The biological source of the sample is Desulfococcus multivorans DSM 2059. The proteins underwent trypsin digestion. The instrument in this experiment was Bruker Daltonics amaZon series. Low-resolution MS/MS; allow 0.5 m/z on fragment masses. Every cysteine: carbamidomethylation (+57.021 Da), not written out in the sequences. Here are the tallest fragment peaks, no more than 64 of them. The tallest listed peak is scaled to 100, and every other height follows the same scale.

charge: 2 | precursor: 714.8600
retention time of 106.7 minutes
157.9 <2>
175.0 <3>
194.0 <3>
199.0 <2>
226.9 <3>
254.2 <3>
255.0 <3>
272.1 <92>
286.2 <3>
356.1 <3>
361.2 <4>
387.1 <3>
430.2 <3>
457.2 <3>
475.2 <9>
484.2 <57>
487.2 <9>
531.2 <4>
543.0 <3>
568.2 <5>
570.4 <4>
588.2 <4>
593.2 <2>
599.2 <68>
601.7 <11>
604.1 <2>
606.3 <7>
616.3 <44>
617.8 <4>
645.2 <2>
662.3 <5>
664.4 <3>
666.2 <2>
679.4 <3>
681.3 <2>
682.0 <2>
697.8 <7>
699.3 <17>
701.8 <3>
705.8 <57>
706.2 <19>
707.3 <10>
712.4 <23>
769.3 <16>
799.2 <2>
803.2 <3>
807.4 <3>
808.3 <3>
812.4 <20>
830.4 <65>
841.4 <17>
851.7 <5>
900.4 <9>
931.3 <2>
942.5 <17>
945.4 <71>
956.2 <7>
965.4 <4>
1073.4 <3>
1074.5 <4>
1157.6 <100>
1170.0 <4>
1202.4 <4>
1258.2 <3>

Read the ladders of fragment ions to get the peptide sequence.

A neutral mass of 1427.705 Da follows from the precursor at m/z 714.8600 with charge 2+.

y ladder as read from the C-terminus, with water plus a proton (19.018) as the base:
y1 175.0: +156.0 = R
y2 272.1: +97.1 = P
y3 387.1: +115.0 = D
y4 484.2: +97.1 = P
y5 599.2: +115.0 = D
y6 712.4: +113.2 = L/I
y7 841.4: +129.0 = E
y8 942.5: +101.1 = T
y9 1073.4: +130.9 = M
y10 1202.4: +129.0 = E
Step from the final y ion to the whole peptide (MH+): 226.3 = tentatively E + P, or L/I + L/I, order unknown

Start at 1.007 (a proton) and follow the b series from the N-terminus:
b? 356.1: +355.1 = a gap, left open
b? 487.2: +131.1 = M
b? 588.2: +101.0 = T
b? 830.4: +242.2 = tentatively E + L/I, or K/Q + N, order unknown
b? 945.4: +115.0 = D
b? 1157.6: +212.2 = tentatively D + P, or L/I + V, order unknown
MH+ minus water minus the last b ion: 253.1 = tentatively P + R, order unknown

From these steps alone: [226.3]EMTELDPDPR. Mass does not tell L from I, so L stands for either.

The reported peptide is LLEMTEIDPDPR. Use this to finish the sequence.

LL weighs 226.168, for the gap of 226.3.
Calculated mass 1427.697 Da; observed 1427.705 Da.

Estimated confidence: almost certain
Fragment annotation: 175.0 [y1]; 272.1 [y2]; 387.1 [y3]; 484.2 [y4]; 599.2 [y5]; 712.4 [y6]; 841.4 [y7]; 942.5 [y8]; 1073.4 [y9]; 1202.4 [y10]; 601.7 [y10++]; 356.1 [b3]; 487.2 [b4]; 588.2 [b5]; 830.4 [b7]; 945.4 [b8]; 1157.6 [b10]; 254.2 [y2-H2O]; 570.4 [b5-H2O]; 699.3 [b6-H2O]; 812.4 [b7-H2O]; 705.8 [p-H2O++]